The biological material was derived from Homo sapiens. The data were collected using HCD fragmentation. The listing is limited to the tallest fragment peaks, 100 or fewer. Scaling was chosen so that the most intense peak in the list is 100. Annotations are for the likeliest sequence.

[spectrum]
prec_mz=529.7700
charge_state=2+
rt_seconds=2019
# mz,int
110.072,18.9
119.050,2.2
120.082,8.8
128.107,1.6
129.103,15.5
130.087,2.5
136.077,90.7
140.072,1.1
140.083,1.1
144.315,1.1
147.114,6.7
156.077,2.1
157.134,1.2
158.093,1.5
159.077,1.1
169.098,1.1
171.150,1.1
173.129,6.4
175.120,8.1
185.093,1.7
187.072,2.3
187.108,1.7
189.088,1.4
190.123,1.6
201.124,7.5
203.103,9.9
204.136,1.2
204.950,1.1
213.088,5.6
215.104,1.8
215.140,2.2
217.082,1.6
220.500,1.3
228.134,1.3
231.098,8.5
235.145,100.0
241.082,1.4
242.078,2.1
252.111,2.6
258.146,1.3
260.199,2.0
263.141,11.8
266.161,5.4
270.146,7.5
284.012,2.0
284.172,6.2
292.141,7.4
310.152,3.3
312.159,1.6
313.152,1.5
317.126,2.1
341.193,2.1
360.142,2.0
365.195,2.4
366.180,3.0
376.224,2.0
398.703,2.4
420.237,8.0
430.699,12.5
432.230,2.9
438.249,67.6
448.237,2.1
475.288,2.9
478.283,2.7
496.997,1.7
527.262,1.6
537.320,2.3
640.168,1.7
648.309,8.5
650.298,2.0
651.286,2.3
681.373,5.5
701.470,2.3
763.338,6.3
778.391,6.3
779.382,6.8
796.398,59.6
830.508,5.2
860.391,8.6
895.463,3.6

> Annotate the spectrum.
235.15 = a(2), 136.08 = Imm-Y, 438.25 = y(4), 796.40 = y(8), 110.07 = Imm-H, 129.10 = y(1)-H2O, 263.14 = b(2), 420.24 = y(4)-H2O, 292.14 = PGH internal, 779.38 = y(8)-NH3, 147.11 = y(1), 778.39 = y(8)-H2O, 284.17 = y(2), 681.37 = y(7), 266.16 = y(2)-H2O, 895.46 = y(9), 130.09 = y(1)-NH3, 398.70 = y(8)++, 537.32 = y(5), 448.24 = y(9)++, 341.19 = y(3), 215.10 = VN[+0.9840] internal, 187.11 = SV internal, 169.10 = SV-H2O internal

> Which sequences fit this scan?
YVN[+0.9840]GSVPGHK, probability 0.99

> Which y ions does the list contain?
y1, y2, y3, y4, y5, y7, y8 and y9.